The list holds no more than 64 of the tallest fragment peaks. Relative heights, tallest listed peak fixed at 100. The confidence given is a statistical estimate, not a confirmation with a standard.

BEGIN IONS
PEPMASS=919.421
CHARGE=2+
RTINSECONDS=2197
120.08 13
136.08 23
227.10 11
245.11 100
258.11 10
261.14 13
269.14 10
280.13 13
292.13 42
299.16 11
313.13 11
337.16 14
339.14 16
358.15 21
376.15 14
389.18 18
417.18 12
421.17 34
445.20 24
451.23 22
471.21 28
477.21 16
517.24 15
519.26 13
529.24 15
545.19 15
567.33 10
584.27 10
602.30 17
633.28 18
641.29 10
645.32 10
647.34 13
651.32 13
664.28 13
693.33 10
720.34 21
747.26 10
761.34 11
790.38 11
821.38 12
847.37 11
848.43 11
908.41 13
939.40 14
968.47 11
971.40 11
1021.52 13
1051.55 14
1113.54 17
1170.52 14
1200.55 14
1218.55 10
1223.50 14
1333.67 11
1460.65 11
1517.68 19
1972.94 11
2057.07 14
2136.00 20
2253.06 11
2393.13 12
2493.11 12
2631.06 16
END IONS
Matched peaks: y(2) +PE 245.11, y(4) +PE 471.21, b(2) +YQ 292.13, b(3) +E 421.17, b(5) +IW 720.34, b(6) +T 821.38, b(7) +S 908.41, b(8) +L 1021.52, y(2)-H2O 227.10
Leading candidate: YQEIWTSLGSAMPEPE
Reliability: 0.99
Monoisotopic mass: 1836.8240 Da
Intensity explained: 27%
Cleavages seen: 8 of 15
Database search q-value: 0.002
Observed mass: 1836.827 Da

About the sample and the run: Derived from Homo sapiens. Recorded for this sample: run type: fraction series; strain: IHW09093; material: HLA-homozygous B lymphoblastoid cells; medium: RPMI with 15% fetal bovine serum and sodium pyruvate; extract: HLA-DQ-bound peptides (SPVL3 antibody affinity eluate); fraction: RP-HPLC fraction 25. The peptides went into the measurement without being digested by a protease. Run on TripleTOF 5600.